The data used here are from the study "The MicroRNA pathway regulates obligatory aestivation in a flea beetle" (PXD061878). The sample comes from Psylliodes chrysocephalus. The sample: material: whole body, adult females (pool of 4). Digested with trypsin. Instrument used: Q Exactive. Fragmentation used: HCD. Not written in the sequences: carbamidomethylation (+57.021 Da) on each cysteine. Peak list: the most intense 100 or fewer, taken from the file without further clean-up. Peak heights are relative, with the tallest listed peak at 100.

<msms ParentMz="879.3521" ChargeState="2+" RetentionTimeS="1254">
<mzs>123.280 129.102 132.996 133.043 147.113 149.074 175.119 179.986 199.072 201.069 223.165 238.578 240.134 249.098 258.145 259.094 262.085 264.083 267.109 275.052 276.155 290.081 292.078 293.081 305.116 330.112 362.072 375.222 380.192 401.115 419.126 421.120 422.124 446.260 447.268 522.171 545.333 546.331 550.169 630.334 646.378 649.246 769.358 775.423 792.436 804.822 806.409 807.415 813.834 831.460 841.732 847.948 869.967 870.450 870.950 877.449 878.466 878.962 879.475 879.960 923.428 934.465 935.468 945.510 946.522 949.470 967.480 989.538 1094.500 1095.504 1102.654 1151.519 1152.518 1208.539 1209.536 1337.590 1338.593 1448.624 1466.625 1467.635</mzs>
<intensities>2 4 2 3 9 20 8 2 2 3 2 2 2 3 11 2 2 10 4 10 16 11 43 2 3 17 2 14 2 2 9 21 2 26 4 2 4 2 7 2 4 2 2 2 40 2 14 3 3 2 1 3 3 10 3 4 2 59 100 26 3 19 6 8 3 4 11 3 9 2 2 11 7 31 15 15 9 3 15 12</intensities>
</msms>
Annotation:
m/z 129.10: y1-H2O
m/z 133.04: imm. C(cam)
m/z 147.11: y1
m/z 258.15: y2-H2O
m/z 259.09: internal EE
m/z 262.09: internal CT
m/z 264.08: a2
m/z 276.16: y2
m/z 290.08: internal CE
m/z 292.08: b2
m/z 293.08: b2 isotope
m/z 375.22: y3
m/z 401.12: internal CEE-H2O
m/z 419.13: internal CEE
m/z 421.12: b3
m/z 422.12: b3 isotope
m/z 446.26: y4
m/z 447.27: y4 isotope
m/z 522.17: a4
m/z 545.33: y5
m/z 546.33: y5 isotope
m/z 550.17: b4
m/z 646.38: y6
m/z 804.82: y15-H2O^2
m/z 806.41: y7
m/z 807.42: y7 isotope
m/z 813.83: y15^2
m/z 877.45: y8
m/z 934.47: y9
m/z 935.47: y9 isotope
m/z 1094.50: y10
m/z 1095.50: y10 isotope
m/z 1151.52: y11
m/z 1152.52: y11 isotope
m/z 1208.54: y12
m/z 1209.54: y12 isotope
m/z 1337.59: y13
m/z 1338.59: y13 isotope
m/z 1448.62: y14-H2O
m/z 1466.63: y14
m/z 1467.64: y14 isotope
Assignment: MCEEGGCGACTVAVEK 99%
Theoretical neutral mass: 1756.6889 Da; Source protein: Indole-3-acetaldehyde oxidase (PSYICH_LOCUS2280, A0A9P0CKE7); Neutral mass: 1756.690 Da; Residues the ladder does not order: none